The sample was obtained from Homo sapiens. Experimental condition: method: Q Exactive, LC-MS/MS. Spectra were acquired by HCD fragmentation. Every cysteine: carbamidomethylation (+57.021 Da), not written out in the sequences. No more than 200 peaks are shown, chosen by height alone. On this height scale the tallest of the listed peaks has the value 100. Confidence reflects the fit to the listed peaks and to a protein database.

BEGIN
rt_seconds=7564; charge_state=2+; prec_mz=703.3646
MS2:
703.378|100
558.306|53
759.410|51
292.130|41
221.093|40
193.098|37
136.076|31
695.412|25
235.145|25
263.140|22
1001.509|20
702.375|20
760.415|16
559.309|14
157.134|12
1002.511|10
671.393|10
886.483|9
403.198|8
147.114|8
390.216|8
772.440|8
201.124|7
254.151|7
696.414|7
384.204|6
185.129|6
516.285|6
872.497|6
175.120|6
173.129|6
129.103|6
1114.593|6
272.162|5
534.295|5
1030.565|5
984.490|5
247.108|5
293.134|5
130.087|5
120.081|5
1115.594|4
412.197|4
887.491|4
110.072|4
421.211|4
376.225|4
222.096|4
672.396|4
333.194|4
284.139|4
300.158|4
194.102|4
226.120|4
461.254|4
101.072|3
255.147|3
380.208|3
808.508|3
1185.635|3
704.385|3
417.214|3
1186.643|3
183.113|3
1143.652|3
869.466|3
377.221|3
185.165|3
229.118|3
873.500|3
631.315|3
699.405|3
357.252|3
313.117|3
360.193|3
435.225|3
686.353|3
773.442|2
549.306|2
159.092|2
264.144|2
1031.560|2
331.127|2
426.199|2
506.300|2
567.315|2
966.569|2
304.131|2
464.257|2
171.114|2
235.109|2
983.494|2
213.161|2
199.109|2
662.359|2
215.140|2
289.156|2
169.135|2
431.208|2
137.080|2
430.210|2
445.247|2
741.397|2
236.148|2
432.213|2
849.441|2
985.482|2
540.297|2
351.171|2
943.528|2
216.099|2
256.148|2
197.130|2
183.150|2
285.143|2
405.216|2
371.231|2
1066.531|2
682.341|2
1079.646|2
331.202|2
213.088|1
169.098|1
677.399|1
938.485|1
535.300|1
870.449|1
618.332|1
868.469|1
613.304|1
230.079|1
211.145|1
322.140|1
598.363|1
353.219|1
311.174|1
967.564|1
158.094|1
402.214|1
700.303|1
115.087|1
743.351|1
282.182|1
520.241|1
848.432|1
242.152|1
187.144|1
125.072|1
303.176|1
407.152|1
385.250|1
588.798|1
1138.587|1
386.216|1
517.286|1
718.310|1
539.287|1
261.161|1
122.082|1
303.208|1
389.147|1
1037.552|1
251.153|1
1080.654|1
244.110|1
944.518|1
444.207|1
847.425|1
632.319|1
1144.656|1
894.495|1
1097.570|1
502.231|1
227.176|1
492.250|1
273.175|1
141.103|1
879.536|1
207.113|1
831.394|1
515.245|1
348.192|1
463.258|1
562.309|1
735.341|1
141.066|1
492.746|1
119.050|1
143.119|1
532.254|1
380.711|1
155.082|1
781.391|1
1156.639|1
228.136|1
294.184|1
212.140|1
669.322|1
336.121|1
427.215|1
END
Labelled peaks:
129.103,y1-H2O
130.087,y1-NH3
136.076,immonium Y
137.080,immonium Y 13C
141.103,int(PA-CO)
147.114,y1
157.134,int(AL-CO)
159.092,immonium W
169.098,int(PA)
183.150,int(LP-CO)
185.129,int(AL)
187.144,int(TL-CO)
193.098,a2
194.102,a2 13C
197.130,int(TL-H2O)
201.124,int(LD-CO)
207.113,int(YA-CO)
211.145,int(LP)
215.140,int(TL)
216.099,int(NT)
221.093,b2
222.096,b2 13C
226.120,int(PAG)
229.118,int(LD)
230.079,int(DN)
235.109,int(YA)
244.110,int(GW)
282.182,int(LPA)
292.130,b3
293.134,b3 13C
300.158,int(ALD)
313.117,int(DNT-H2O)
331.127,int(DNT)
333.194,y2
348.192,int(YAL)
377.221,a4
390.216,y3
405.216,b4
412.197,int(PAGW)
461.254,y4
492.250,y9-H2O^2
502.231,b5-H2O
520.241,b5
558.306,y5
559.309,y5 13C
671.393,y6
672.396,y6 13C
718.310,b7-NH3
735.341,b7
772.440,y7
773.442,y7 13C
831.394,b8-NH3
868.469,y8-H2O
886.483,y8
887.491,y8 13C
983.494,y9-H2O
984.490,y9-NH3
1001.509,y9
1002.511,y9 13C
1097.570,y10-NH3
1114.593,y10
1115.594,y10 13C
1185.635,y11
1186.643,y11 13C
Match: GYALDNTLPAGWK, high
Modifications: none; Monoisotopic mass: 1404.7038 Da; Matched intensity: 45%; Bonds covered: 11 of 12; Protein: Carbamoyl-phosphate synthase [ammonia], mitochondrial (CPS1, P31327); Organism: Homo sapiens; Observed mass: 1404.715 Da; Order not fixed by the main ion series: G1-Y2